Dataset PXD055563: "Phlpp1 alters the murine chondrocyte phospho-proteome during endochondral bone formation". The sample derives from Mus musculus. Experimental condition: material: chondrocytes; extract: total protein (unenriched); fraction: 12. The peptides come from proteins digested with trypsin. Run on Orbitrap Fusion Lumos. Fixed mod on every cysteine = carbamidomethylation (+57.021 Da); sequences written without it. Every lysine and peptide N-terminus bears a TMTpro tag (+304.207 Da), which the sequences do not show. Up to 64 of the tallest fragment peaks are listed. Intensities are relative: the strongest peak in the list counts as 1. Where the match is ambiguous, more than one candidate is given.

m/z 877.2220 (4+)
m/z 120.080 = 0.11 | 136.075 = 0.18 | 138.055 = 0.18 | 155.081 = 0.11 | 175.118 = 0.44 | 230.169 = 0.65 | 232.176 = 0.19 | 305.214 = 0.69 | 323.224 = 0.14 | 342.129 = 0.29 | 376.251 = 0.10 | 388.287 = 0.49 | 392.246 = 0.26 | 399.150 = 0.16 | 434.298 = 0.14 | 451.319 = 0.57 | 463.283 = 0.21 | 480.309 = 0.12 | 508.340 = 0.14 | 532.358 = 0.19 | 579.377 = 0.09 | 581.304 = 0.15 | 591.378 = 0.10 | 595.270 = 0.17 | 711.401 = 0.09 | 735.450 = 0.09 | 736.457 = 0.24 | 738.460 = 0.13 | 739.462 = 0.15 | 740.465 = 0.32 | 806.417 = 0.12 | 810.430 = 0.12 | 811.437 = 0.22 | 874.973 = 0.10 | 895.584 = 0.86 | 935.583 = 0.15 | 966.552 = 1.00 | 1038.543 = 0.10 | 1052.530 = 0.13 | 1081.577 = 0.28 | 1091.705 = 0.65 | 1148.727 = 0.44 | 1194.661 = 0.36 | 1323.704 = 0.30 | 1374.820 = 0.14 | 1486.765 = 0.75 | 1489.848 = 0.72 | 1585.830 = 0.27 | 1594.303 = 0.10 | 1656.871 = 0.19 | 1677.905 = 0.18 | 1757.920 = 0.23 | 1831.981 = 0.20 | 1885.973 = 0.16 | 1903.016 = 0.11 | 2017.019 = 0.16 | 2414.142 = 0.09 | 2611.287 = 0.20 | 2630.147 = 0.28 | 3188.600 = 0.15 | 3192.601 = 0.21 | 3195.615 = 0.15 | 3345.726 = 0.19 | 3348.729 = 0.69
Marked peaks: imm. Y (136.075); internal GP (155.081); y1 (175.118); intact tag (305.214); internal PED (342.129); b1 (392.246); internal GPED (399.150); b2 (463.283); internal PVGPED (595.270); y3 (736.457); b12^2+ (874.973); b3 (895.584); y5 (966.552); y6 (1081.577); b5 (1091.705); b6 (1148.727); y7 (1194.661); y8 (1323.704); b8 (1374.820); y9 (1486.765); b9 (1489.848); y10 (1585.830); y11 (1656.871); b11 (1677.905); y12 (1757.920); b13-H2O (1831.981); y14 (1885.973); b14-H2O (1903.016); y15 (2017.019); y21 (2611.287)
Call: SAKPVGPEDMGATAVYELDTEKER
Conf.: 0.99
Matched intensity: 60%
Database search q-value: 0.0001
Neutral mass: 3504.859 Da
Order not shown by the fragments: P4-V5, P7-E8, T20-E21, K22-E23